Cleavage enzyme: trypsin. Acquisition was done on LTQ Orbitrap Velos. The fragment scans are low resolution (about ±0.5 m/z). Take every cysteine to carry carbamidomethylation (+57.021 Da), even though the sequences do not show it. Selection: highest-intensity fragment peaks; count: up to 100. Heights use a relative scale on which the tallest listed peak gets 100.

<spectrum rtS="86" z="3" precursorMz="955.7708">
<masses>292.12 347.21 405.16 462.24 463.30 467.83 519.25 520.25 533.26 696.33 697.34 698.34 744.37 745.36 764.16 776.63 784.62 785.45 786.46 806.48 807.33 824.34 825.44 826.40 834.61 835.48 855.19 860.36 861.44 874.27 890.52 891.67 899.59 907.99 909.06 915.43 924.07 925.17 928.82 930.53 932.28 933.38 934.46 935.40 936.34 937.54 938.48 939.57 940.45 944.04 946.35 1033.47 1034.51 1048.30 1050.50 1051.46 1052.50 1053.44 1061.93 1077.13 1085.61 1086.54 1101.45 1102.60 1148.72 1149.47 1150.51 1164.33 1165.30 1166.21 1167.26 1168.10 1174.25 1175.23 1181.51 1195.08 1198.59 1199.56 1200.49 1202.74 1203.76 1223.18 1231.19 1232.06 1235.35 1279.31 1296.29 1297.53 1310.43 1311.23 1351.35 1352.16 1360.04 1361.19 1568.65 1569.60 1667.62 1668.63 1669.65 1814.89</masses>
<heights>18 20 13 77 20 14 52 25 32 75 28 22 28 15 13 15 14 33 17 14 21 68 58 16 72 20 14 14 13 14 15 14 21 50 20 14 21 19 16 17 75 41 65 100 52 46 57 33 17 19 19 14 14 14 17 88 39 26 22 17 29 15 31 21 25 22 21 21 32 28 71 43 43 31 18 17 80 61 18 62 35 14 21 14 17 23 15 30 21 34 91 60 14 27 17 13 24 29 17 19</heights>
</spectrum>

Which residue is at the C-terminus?
K, lysine.

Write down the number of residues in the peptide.
Residues: 25.

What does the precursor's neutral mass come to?
In daltons, 2864.291, from (m/z − 1.00728) × 3.

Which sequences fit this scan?
YQINPQGMDTSSMDVFVQQYADTVK, almost certain, 99%

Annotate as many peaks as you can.
347.21 [y3] | 462.24 [y4] | 533.26 [y5] | 696.33 [y6] | 824.34 [y7] | 1051.46 [y9] | 1198.59 [y10] | 1297.53 [y11] | 1061.93 [y19^2] | 1174.25 [y21^2] | 1231.19 [y22^2] | 292.12 [b2] | 405.16 [b3] | 519.25 [b4] | 744.37 [b6] | 932.28 [b8] | 1568.65 [b14] | 1667.62 [b15] | 834.61 [b15^2] | 1814.89 [b16] | 907.99 [b16^2] | 1085.61 [b19^2] | 1167.26 [b20^2] | 1202.74 [b21^2] | 1310.43 [b23^2] | 1360.04 [b24^2] | 935.40 [y8-17] | 1181.51 [y10-17] | 915.43 [b8-17] | 1351.35 [b24-18^2 or y24^2] | 463.30 [y4 13C] | 697.34 [y6 13C] | 745.36 [b6 13C] | 933.38 [b8 13C] | 936.34 [y8-17 13C] | 1052.50 [y9 13C] | 1199.56 [y10 13C] | 1569.60 [b14 13C] | 1668.63 [b15 13C]

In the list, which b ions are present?
b2, b3, b4, b6, b8, b14, b15, b16, b19, b20, b21, b23 and b24.

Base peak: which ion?
mz=935.40; ion=y8-17; description=the last 8 residues (QQYADTVK), charge 1+ after loss of ammonia